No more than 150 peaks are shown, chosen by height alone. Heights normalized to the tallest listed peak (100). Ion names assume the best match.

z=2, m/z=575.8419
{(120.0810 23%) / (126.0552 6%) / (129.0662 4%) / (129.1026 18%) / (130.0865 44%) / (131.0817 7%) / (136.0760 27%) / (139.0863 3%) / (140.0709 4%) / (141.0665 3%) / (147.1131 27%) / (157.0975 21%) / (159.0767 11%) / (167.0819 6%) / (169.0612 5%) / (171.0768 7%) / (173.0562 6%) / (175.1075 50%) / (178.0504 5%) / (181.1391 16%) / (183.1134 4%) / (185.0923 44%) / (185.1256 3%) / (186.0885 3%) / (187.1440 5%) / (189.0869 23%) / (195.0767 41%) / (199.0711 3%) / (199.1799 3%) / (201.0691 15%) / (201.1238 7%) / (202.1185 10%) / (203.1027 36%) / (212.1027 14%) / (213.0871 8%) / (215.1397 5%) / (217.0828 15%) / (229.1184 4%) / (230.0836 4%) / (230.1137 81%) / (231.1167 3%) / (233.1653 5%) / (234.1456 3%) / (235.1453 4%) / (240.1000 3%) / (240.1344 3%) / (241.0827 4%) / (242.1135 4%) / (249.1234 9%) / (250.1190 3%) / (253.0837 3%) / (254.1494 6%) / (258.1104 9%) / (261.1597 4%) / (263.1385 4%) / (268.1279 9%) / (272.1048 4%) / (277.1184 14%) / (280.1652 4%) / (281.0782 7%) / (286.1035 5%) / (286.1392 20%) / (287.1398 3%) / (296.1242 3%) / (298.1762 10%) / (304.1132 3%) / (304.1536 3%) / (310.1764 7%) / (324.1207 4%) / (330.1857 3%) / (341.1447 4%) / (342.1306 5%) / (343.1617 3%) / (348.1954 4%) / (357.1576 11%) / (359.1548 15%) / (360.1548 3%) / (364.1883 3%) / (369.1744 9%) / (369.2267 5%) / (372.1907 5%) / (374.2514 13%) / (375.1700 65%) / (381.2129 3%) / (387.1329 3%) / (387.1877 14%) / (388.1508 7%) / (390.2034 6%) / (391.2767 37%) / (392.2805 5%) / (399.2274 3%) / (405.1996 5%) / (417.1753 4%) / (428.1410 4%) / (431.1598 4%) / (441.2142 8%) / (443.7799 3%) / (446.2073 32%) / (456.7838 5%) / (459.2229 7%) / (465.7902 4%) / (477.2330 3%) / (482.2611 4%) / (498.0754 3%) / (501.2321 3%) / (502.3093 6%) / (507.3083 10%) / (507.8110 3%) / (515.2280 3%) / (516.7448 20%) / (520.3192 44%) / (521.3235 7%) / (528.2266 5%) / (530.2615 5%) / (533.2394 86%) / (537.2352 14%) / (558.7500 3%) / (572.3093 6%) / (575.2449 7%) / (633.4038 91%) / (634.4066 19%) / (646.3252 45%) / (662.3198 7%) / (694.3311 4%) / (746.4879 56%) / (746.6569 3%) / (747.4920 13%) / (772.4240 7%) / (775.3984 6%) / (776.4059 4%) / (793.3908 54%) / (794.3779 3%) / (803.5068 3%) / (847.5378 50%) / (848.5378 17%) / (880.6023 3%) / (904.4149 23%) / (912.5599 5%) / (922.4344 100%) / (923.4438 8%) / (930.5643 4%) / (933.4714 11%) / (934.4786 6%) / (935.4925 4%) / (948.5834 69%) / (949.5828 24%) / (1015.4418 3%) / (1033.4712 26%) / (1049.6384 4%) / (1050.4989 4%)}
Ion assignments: a2 at 175.1075, y1 at 181.1391, b2-18 at 185.0923, b2 at 203.1027, b3-18 at 286.1392, b3-18 isotope at 287.1398, b3 at 304.1536, y3-17 at 374.2514, b4-18 at 387.1877, y3 at 391.2767, y3 isotope at 392.2805, b4 at 405.1996, y8-18(2+) at 465.7902, y4-18 at 502.3093, y4 at 520.3192, y4 isotope at 521.3235, y5 at 633.4038, y5 isotope at 634.4066, y6 at 746.4879, y6 isotope at 747.4920, y7 at 847.5378, y7 isotope at 848.5378, y8-18 at 930.5643, y8 at 948.5834, y8 isotope at 949.5828, y9 at 1049.6384
Putative peptide: TTTTLIEPIR[+6.0201] (0.99)
Modifications: a heavy SILAC label on R10; Theoretical neutral mass: 1149.6701 Da; Explained intensity: 33%; Measured neutral mass: 1149.669 Da; Residues whose order the peaks leave open: P8-I9

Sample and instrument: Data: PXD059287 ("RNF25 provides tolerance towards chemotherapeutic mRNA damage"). Taxonomy: Homo sapiens. Experimental condition: strain: HAP1; material: cells; dose: 5 µM; time: 4 hours; extract: diGly (ubiquitin remnant) peptide enrichment. The proteins were cleaved with trypsin. Spectra were recorded on Q Exactive Plus using HCD fragmentation.